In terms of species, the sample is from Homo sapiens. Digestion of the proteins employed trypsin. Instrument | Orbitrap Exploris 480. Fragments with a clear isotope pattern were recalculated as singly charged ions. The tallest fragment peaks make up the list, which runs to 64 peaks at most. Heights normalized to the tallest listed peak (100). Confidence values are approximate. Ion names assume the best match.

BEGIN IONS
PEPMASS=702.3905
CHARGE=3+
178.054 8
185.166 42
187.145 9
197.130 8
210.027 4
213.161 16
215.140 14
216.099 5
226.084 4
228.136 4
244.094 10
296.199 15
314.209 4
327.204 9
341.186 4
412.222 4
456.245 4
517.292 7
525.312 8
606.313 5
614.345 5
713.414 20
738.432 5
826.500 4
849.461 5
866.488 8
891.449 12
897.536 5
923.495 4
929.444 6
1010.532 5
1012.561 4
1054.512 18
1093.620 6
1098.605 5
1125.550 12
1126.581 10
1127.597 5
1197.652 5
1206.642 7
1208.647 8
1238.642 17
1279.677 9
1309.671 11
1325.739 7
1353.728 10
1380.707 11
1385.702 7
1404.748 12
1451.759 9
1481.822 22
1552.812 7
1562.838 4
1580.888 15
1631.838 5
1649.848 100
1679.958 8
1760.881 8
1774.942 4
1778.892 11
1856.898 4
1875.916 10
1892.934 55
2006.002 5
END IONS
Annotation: y5 = 525.312 | y7 = 738.432 | y8 = 866.488 | y11 = 1093.620 | y12 = 1208.647 | y13 = 1279.677 | b4 = 517.292 | b5 = 614.345 | b6 = 713.414 | b7 = 826.500 | b8 = 897.536 | b9 = 1012.561 | b17 = 1774.942 | y3-NH3 = 314.209 | y8-NH3 = 849.461 | b15-H2O = 1562.838
Candidate: [+57.0215]-RFGVPVIADGGIQNVGHIAK, probability 0.60; alternatively another sequence or form, probability 0.40
Observed mass: 2104.150 Da